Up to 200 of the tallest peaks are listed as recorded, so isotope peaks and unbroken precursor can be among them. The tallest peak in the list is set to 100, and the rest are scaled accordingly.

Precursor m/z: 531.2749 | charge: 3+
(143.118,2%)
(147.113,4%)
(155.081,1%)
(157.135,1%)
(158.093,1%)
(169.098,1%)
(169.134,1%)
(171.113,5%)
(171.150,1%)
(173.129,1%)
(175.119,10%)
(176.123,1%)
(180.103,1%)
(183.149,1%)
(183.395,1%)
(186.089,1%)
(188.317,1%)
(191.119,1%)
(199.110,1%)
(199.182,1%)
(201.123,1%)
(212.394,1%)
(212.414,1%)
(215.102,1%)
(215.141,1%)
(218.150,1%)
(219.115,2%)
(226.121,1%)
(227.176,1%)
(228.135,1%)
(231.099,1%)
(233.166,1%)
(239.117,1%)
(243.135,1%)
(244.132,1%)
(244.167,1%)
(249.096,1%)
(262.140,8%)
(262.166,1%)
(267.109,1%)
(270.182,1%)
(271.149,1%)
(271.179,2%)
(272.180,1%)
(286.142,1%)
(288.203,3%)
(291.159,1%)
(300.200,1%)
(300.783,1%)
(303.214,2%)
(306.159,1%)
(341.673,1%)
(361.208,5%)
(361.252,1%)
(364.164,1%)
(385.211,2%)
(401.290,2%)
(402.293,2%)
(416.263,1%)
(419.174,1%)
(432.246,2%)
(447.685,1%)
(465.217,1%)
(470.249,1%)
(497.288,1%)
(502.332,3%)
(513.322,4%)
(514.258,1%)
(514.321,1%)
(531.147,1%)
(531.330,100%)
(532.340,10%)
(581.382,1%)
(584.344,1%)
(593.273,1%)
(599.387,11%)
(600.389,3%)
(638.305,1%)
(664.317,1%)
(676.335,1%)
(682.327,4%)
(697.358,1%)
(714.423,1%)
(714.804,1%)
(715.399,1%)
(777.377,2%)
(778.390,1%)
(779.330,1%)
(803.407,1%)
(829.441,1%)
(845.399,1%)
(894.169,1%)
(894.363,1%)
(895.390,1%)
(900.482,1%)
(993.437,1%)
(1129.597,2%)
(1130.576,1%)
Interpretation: VPEHTQADDPTLLR [0.99]
Mods: none; Calculated monoisotopic mass: 1590.8002 Da; Mass error: +1.7 ppm; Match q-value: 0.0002; From protein: Translation initiation factor eIF2B subunit delta (Eif2b4, Q63186); Protein positions: 144-157; Taxon: Rattus norvegicus
Fragment matches: y1-NH3 at 158.093 | a2 at 169.134 | y1 at 175.119 | y1 M+1 at 176.123 | y2-NH3 at 271.179 | y2 at 288.203 | y5++ at 300.200 | internal-PEH at 364.164 | y3 at 401.290 | y4 at 502.332 | y5-H2O at 581.382 | internal-PEHTQ at 593.273 | y5 at 599.387 | y5 M+1 at 600.389 | y6 at 714.423 | y7 at 829.441 | y8 at 900.482 | b9 at 993.437 | y10 at 1129.597

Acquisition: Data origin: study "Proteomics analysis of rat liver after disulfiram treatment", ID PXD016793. The analysed material came from Rattus norvegicus. Sample conditions: strain: Sprague-Dawley; material: liver; treatment: disulfiram; dose: 100 mg/kg body weight; medium: standard diet; time: 12 weeks. The sample was digested using trypsin. Fragmentation: HCD; instrument: Q Exactive.